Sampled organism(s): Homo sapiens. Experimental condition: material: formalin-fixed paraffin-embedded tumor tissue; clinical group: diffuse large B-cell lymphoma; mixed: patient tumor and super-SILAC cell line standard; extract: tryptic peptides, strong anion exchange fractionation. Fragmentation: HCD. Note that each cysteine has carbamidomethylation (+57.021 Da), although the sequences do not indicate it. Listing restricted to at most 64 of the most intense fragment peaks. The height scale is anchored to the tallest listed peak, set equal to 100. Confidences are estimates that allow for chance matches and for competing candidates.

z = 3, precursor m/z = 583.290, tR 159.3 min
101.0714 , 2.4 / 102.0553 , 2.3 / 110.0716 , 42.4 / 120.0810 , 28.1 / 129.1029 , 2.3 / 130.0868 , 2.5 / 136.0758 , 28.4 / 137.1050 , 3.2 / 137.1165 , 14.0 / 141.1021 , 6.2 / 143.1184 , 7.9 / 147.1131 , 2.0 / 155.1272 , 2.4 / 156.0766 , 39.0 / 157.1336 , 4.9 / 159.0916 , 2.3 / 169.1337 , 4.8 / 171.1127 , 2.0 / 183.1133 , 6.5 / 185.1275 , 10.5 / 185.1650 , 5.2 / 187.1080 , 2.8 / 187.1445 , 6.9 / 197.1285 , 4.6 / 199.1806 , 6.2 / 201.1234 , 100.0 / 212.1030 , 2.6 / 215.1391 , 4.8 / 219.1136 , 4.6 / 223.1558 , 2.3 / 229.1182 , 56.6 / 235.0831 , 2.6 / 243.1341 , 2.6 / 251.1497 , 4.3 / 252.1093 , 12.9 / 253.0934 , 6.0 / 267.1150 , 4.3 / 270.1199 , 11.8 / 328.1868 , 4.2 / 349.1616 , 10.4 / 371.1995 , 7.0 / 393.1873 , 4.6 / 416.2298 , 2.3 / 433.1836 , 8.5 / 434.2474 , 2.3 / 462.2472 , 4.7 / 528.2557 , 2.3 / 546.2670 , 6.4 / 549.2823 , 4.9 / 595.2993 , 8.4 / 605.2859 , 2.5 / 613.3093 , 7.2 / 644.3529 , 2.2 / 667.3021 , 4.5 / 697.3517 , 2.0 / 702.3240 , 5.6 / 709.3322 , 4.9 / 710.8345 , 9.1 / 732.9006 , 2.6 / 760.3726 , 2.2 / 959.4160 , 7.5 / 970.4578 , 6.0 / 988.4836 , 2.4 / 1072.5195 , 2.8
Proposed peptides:
1. DLVPNHLSYYLYNH, probability 99%
Chemical formula: C82H114N20O23; Matched intensity: 66%; Backbone bonds with an ion: 10 of 13; Organism: Homo sapiens; Precursor neutral mass: 1746.848 Da
Fragment ions: y1 at 156.08, y2 at 270.12, y3 at 433.18, y4 at 546.27, y5 at 709.33, y7 at 959.42, y8 at 1072.52, y9++ at 605.29, y11++ at 710.83, y12++ at 760.37, b2 at 229.12, b3 at 328.19, y2-H2O at 252.11, y2-NH3 at 253.09, y4-H2O at 528.26, y11-NH3++ at 702.32, a2 at 201.12, int VP-CO at 169.13, int VP at 197.13, int PN at 212.10, int HL-CO at 223.16, int HL at 251.15, int PNH at 349.16, int PNHL at 462.25, Imm-H at 110.07, Imm-Y at 136.08